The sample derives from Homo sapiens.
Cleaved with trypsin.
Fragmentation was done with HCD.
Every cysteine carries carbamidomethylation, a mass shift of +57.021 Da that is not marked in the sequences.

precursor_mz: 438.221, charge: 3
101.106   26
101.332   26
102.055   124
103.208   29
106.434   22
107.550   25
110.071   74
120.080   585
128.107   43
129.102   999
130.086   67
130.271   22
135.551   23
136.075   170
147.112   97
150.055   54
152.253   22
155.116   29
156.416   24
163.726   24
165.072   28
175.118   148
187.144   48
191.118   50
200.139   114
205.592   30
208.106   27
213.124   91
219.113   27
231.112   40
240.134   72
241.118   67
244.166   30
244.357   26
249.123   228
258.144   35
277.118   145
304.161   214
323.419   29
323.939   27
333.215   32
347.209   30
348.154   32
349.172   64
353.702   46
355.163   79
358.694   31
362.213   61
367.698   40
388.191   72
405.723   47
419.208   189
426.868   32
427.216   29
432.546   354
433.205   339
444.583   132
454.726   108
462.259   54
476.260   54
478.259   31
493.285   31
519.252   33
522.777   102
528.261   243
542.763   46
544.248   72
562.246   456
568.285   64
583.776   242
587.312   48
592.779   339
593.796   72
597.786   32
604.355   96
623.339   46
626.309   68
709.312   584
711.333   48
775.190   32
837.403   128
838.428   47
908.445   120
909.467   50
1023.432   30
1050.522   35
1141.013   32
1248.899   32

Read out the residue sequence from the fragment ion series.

At charge 3+, a precursor m/z of 438.221 gives a neutral mass of 1311.641 Da.

y fragments, read from the C-terminus, starting with one water and one proton (19.018):
y1 175.118: +156.100 = R
y2 304.161: +129.043 = E
y3 433.205: +129.044 = E
y4 562.246: +129.041 = E
y5 709.312: +147.066 = F
y6 837.403: +128.091 = K
y7 908.445: +71.042 = A
Beyond the last y ion, up to the whole peptide (MH+): 404.20 = a gap, not read here

Combined: (404.20 Da)AKFEEER. These steps give only the mass of each gap.

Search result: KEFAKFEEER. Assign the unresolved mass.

KEF weighs 404.206, for the gap of 404.20.
The peptide's calculated mass is 1311.646 Da.

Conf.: 99%
Identified fragments: 175.118 is y1 | 304.161 is y2 | 433.205 is y3 | 562.246 is y4 | 709.312 is y5 | 355.163 is y5^2+ | 837.403 is y6 | 419.208 is y6^2+ | 908.445 is y7 | 454.726 is y7^2+ | 528.261 is y8^2+ | 592.779 is y9^2+ | 258.144 is b2 | 519.252 is y8-H2O^2+ | 583.776 is y9-H2O^2+ | 240.134 is b2-H2O | 241.118 is b2-NH3 | 388.191 is b3-NH3 | 587.312 is b5-NH3 | 367.698 is b6-NH3^2+ | 101.106 is a1 | 432.546 is precursor-NH3^3+ | 191.118 is internal-FA-CO | 200.139 is internal-AK | 219.113 is internal-FA | 249.123 is internal-EF-CO | 277.118 is internal-EF | 347.209 is internal-FAK | 348.154 is internal-EFA | 102.055 is E immonium | 120.080 is F immonium